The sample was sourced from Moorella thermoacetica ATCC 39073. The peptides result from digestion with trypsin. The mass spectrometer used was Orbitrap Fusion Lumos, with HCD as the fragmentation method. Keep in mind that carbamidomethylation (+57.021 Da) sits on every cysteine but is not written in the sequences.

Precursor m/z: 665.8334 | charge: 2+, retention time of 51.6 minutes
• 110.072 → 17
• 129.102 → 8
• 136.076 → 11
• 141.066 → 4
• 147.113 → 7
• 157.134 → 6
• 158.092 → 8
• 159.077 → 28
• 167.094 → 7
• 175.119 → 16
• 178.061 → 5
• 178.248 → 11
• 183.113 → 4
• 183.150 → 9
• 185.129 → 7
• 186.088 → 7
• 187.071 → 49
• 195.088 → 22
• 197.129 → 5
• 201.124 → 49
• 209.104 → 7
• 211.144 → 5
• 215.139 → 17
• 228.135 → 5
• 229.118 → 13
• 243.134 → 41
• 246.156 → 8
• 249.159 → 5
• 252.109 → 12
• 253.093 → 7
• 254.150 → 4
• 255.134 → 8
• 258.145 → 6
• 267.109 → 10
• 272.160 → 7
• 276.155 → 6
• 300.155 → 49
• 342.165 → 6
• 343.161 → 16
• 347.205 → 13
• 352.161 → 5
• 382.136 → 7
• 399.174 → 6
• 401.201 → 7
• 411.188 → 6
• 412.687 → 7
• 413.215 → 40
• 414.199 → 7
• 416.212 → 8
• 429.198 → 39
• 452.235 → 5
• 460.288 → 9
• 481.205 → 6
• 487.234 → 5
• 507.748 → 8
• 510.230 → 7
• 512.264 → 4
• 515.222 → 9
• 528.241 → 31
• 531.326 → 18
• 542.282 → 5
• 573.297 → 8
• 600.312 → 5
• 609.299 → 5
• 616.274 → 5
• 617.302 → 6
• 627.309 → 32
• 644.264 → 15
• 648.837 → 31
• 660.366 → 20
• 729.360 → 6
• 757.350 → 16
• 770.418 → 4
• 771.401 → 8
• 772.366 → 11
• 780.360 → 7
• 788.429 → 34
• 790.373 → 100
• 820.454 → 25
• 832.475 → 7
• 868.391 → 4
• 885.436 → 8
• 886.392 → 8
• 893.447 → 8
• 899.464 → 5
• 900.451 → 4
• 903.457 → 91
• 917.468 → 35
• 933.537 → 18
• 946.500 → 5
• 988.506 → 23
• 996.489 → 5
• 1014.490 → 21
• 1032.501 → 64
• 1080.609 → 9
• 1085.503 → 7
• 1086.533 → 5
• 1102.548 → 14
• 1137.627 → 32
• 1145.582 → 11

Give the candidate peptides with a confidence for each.
DLNAEQEALTAR 0.99

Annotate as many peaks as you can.
158.092 = y1-NH3 | 175.119 = y1 | 201.124 = a2 | 229.118 = b2 | 246.156 = y2 | 343.161 = b3 | 347.205 = y3 | 414.199 = b4 | 460.288 = y4 | 531.326 = y5 | 660.366 = y6 | 770.418 = y7-H2O | 771.401 = y7-NH3 | 788.429 = y7 | 899.464 = y8-H2O | 900.451 = y8-NH3 | 917.468 = y8 | 988.506 = y9 | 1085.503 = b10 | 1102.548 = y10

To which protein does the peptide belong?
Rad50/SbcC-type AAA domain-containing protein (Moth_0480, Q2RL79), residues 350 to 361; number of other genes with the same peptide: 1.

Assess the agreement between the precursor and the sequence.
The computed m/z is 665.8335; the error is therefore -0.2 ppm.

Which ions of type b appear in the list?
b2, b3, b4 and b10.